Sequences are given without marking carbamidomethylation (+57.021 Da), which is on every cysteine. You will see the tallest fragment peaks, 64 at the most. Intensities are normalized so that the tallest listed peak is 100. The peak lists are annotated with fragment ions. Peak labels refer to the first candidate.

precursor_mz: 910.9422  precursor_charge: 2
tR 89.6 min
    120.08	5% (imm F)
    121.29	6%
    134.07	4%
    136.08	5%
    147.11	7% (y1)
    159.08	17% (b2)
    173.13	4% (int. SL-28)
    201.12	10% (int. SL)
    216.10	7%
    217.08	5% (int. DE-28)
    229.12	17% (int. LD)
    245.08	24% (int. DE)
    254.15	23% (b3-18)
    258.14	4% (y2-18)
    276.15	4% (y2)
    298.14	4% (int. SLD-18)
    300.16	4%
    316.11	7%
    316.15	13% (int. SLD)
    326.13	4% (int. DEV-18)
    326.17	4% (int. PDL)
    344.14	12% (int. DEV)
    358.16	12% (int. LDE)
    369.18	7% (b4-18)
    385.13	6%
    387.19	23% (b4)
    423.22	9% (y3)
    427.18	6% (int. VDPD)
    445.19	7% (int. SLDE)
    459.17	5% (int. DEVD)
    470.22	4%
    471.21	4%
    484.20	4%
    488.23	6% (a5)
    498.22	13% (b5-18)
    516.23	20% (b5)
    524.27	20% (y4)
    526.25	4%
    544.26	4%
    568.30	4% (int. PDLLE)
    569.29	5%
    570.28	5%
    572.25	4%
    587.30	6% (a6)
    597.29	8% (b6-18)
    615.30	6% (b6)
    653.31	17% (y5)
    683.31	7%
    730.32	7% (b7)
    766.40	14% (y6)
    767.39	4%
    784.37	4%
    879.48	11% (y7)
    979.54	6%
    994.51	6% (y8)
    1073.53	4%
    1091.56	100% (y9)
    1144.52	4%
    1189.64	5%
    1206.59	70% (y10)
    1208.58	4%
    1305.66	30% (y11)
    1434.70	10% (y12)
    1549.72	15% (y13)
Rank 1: ASLDEVDPDLLETFEK, 99%
Modifications: none; Elemental formula: C80H125N17O31; Share of listed intensity explained: 84%; Bonds covered: 14 of 15; Order not fixed by the main ion series: A1-S2

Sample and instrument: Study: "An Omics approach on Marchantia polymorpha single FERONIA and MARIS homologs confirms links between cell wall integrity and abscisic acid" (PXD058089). The sample was taken from Marchantia polymorpha. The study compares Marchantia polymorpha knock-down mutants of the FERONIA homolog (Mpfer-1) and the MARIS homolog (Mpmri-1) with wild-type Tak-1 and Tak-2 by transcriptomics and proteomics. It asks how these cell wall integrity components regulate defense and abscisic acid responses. Recorded for this sample: run type: fraction series; material: thallus with rhizoids; pooled conditions: Tak-1, Tak-2, Mpfer-1, Mpmri-1; extract: strong cation exchange fractionation; fraction: SCX fraction 5. The enzyme used for digestion was trypsin. Note that the data were acquired on Q Exactive Plus with HCD fragmentation.